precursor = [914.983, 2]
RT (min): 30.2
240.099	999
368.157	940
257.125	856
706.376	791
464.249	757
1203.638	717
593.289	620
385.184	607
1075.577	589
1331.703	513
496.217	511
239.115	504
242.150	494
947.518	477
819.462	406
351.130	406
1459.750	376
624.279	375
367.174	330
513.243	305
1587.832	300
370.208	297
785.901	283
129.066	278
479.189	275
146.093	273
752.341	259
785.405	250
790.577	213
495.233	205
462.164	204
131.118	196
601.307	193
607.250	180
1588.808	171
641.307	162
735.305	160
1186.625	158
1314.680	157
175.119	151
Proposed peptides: {"LQQQQQQQILESTTR": 0.99}
Modified residues: none
Molecular formula: C75H129N25O28
Intensity explained: 57%
Bond coverage: 11 of 14
Organism: Dictyostelium discoideum
Measured neutral mass: 1827.951 Da
Termini: one end was not made by the enzyme
Order not fixed by the main ion series: L1-Q2, S12-T14
Peaks accounted for: 175.119 y1 | 242.150 b2 | 257.125 int. QQ | 370.208 b3 | 385.184 int. QQQ | 464.249 y4 | 513.243 int. QQQQ | 593.289 y5 | 706.376 y6 | 785.405 y13-H2O(2+) | 785.901 y13-NH3(2+) | 819.462 y7 | 947.518 y8 | 1075.577 y9 | 1186.625 y10-NH3 | 1203.638 y10 | 1314.680 y11-NH3 | 1331.703 y11 | 1459.750 y12 | 1587.832 y13

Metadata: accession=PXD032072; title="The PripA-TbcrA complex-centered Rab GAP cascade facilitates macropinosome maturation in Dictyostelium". Sample: Dictyostelium discoideum. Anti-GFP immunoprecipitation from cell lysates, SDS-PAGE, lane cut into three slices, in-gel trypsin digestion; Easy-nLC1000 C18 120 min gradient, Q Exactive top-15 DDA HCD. The protein sample was treated with trypsin for digestion. The fragmentation method was HCD, and the measurements were made on Q Exactive.